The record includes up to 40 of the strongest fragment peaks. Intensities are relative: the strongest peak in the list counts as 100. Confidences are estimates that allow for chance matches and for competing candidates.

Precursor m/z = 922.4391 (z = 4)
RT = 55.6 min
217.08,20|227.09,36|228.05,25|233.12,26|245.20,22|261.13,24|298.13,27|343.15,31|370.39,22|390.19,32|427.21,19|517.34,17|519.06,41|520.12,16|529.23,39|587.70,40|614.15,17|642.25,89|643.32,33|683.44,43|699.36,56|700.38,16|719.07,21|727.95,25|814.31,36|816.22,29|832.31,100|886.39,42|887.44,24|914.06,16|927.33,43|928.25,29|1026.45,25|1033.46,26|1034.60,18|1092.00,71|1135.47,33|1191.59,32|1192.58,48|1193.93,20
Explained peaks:
343.15: b3+
370.39: b7++
427.21: y3+
517.34: b9++
529.23: b5+
642.25: b6+
643.32: b6+ M+1
683.44: y12++
699.36: y6+
700.38: y6+ M+1
719.07: y13++
727.95: y19+++
814.31: y7+
886.39: b8+
887.44: b8+ M+1
927.33: y8+
928.25: y8+ M+1
1026.45: y9+
1033.46: b9+
1034.60: b9+ M+1
1191.59: b11+
Sequences that fit:
1. ARN[Deamidated]GEIPFFTGIDSPYEEPEAPELVLDSGQHDR: 0.95
PTMs: deamidation on N3 | Formula: C162H240N42O57 | Explained intensity: 52% | Cleavages seen: 15 of 32 | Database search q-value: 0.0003 | Source protein: Probable adenylyl-sulfate kinase (cysC, O34577) | Residues: 149-181 | Organism: Bacillus subtilis | Precursor neutral mass: 3685.727 Da | Order not fixed by the main ion series: A1-N3, G4-E5, T10-G11, I12-S14, P15-E20, P22-L24, S28-Q30, H31-R33

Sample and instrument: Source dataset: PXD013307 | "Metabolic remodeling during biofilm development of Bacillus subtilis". The sample was sourced from Bacillus subtilis subsp. subtilis NCIB 3610 = ATCC 6051 = DSM 10. Sample conditions: strain: NCIB 3610; material: pellicle biofilm cells; time: 28 h. Digest: trypsin. Ions fragmented via HCD. MS2 resolution: low (0.5 m/z tolerance).